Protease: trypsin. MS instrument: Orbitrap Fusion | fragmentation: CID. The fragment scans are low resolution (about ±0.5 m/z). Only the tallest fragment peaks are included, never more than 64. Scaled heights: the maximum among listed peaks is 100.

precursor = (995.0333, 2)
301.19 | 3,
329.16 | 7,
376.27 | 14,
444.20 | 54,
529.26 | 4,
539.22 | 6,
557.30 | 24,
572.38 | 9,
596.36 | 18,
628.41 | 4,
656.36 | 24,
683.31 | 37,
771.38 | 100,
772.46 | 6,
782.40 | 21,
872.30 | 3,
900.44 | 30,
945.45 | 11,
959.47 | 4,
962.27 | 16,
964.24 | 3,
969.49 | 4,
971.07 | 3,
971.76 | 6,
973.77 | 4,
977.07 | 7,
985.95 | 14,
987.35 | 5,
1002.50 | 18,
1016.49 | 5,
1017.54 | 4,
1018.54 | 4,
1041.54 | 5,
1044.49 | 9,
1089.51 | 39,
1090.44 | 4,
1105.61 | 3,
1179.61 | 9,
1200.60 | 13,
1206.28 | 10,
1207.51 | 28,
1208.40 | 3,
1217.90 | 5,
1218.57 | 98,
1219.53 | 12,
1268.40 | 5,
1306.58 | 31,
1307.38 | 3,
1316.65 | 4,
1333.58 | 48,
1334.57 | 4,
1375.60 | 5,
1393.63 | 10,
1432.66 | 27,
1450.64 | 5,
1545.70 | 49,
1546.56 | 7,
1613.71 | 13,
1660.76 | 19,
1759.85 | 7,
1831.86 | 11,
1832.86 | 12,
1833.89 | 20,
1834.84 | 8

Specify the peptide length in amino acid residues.
Number of residues: 14.

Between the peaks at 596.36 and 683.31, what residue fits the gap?
The peaks are 86.95 apart, matching serine (S) with residue mass 87.03.

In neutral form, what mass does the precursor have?
1988.052 Da, the result of (m/z minus 1.00728) times 2.

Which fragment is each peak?
376.27 y1
596.36 y3
683.31 y4
782.40 y5
945.45 y6
1002.50 y7
1089.51 y8
1218.57 y9
1333.58 y10
1432.66 y11
1545.70 y12
1660.76 y13
329.16 b1
444.20 b2
557.30 b3
656.36 b4
771.38 b5
900.44 b6
987.35 b7
1044.49 b8
1207.51 b9
1306.58 b10
1393.63 b11
1450.64 b12
1613.71 b13
1200.60 y9-H2O
1316.65 y10-NH3
969.49 b7-H2O
1375.60 b11-H2O
301.19 a1
529.26 a3
628.41 a4
872.30 a6
959.47 a7
1016.49 a8
1179.61 a9
985.95 precursor-H2O²⁺
772.46 b5+i
1090.44 y8+i
1208.40 b9+i
1219.53 y9+i
1307.38 b10+i
1334.57 y10+i
1546.56 y12+i

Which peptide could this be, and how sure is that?
  (tmt)-VDLVDESGYVSGYK(tmt): 0.99

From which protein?
Tubulin polymerization-promoting protein (TPPP, O94811), residues 193 to 206.

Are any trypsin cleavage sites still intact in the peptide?
Zero missed sites.

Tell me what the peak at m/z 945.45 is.
The peak at m/z 945.45 is assigned to y6, which represents the last 6 residues (YVSGYK), charge 1+.